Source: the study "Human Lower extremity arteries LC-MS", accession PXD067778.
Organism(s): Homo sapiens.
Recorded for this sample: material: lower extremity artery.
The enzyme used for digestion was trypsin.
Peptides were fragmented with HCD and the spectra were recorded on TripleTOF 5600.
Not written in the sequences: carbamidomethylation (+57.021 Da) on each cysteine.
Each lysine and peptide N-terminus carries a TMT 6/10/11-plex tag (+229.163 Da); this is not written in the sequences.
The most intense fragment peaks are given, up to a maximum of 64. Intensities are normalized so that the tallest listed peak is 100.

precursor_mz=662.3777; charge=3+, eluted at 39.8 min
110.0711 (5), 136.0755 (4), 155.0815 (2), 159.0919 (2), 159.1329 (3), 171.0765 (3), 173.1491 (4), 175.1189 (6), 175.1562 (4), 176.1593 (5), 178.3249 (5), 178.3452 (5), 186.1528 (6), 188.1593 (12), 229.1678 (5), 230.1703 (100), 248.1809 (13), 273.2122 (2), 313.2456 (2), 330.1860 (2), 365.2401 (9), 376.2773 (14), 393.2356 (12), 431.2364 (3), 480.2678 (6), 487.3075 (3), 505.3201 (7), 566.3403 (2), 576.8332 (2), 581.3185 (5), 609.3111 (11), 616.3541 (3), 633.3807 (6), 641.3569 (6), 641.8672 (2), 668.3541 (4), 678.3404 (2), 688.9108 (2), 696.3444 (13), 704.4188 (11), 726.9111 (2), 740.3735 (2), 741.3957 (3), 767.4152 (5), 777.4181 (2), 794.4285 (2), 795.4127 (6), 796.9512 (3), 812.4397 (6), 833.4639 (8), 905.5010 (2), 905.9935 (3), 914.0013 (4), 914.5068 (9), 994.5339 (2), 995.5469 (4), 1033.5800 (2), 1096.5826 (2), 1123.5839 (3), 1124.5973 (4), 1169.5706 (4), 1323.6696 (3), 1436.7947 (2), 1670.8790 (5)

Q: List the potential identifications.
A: YSESVKEAQEK
ID confidence: 99%

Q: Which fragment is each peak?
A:
mz,ion
376.2773,y1
505.3201,y2
633.3807,y3
704.4188,y4
833.4639,y5
688.9108,y8(2+)
796.9512,y10(2+)
393.2356,b1
480.2678,b2
609.3111,b3
696.3444,b4
795.4127,b5
641.3569,b7(2+)
487.3075,y2-H2O
616.3541,y3-NH3
365.2401,a1
581.3185,a3
767.4152,a5
136.0755,immonium Y
230.1703,cleaved tag

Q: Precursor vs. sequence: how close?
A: m/z (calc) = 662.3768; error = +1.4 ppm.

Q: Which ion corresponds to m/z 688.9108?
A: The ion y8(2+) accounts for m/z 688.9108: the last 8 residues (SVKEAQEK), charge 2+.

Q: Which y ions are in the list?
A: y1, y2, y3, y4, y5, y8 and y10.

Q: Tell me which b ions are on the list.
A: b1, b2, b3, b4, b5 and b7.